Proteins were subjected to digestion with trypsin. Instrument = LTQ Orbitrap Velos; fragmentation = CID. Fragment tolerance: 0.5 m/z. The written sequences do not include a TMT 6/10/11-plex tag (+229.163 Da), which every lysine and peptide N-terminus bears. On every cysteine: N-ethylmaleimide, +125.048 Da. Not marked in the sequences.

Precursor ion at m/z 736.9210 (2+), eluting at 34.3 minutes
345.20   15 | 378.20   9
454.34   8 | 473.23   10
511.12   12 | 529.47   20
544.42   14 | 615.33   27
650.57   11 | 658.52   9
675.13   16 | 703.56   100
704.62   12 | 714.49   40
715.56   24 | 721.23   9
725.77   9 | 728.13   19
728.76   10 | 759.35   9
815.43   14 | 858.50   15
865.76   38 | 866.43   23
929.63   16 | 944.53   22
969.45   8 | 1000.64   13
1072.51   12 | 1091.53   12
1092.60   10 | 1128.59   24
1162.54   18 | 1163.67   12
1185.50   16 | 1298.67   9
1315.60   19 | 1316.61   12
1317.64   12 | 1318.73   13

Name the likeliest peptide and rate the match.
DQAAVTEQLLR
Probability: 0.99

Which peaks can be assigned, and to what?
| m/z | ion |
|---|---|
| 345.20 | b1 |
| 473.23 | b2 |
| 529.47 | y4 |
| 544.42 | b3 |
| 615.33 | b4 |
| 658.52 | y5 |
| 714.49 | b5 |
| 715.56 | b5 M+1 |
| 728.13 | precursor-18(2+) |
| 728.76 | precursor-17(2+) |
| 759.35 | y6 |
| 815.43 | b6 |
| 858.50 | y7 |
| 929.63 | y8 |
| 944.53 | b7 |
| 1000.64 | y9 |
| 1072.51 | b8 |
| 1128.59 | y10 |
| 1185.50 | b9 |
| 1298.67 | b10 |

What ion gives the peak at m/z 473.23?
The peak at m/z 473.23 is the ion b2, which here means the first 2 residues (DQ), charge 1+.